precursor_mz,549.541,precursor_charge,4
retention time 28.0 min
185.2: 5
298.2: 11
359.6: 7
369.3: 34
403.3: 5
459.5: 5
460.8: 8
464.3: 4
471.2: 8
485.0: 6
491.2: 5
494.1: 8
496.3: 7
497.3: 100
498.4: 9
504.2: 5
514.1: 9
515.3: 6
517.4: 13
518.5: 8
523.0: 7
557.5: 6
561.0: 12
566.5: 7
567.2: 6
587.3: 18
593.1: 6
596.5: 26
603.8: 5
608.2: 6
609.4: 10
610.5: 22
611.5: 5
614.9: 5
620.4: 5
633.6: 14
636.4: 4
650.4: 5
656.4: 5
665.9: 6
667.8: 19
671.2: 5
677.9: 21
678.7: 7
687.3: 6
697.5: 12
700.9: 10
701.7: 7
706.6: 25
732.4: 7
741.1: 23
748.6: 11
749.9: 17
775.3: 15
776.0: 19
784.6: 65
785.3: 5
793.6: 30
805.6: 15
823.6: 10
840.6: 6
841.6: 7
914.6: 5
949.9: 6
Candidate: K[Label:13C(6)15N(2)]HEALMSDLSAYGSSIQALR[Label:13C(6)15N(4)] (0.99)
Formula: C81[13C]12H153N21[15N]6O31S | Bonds covered: 11 of 19 | Species: Mus musculus | Measured neutral mass: 2194.135 Da | Stretches of unproven order: K1-L5, M6-L9, L19-R20
Peaks accounted for: 298.2 is y(2), 369.3 is y(3), 497.3 is y(4), 610.5 is y(5), 697.5 is y(6), 784.6 is y(7), 841.6 is y(8), 587.3 is b(5), 517.4 is b(9)++, 561.0 is b(10)++, 596.5 is b(11)++, 677.9 is b(12)++, 706.6 is b(13)++, 749.9 is b(14)++, 793.6 is b(15)++, 633.6 is b(18)+++, 741.1 is b(14)-H2O++, 498.4 is y(4) isotope, 611.5 is y(5) isotope

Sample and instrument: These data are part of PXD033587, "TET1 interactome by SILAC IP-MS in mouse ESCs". Taxonomy: Mus musculus. Recorded for this sample: material: embryonic stem cells; silac mix: empty vector IP (light) vs Tet1 FLAG IP (heavy). Protease for the digest: trypsin. Fragmentation: CID; instrument: LTQ Orbitrap Velos. Low-resolution MS/MS; allow 0.5 m/z on fragment masses.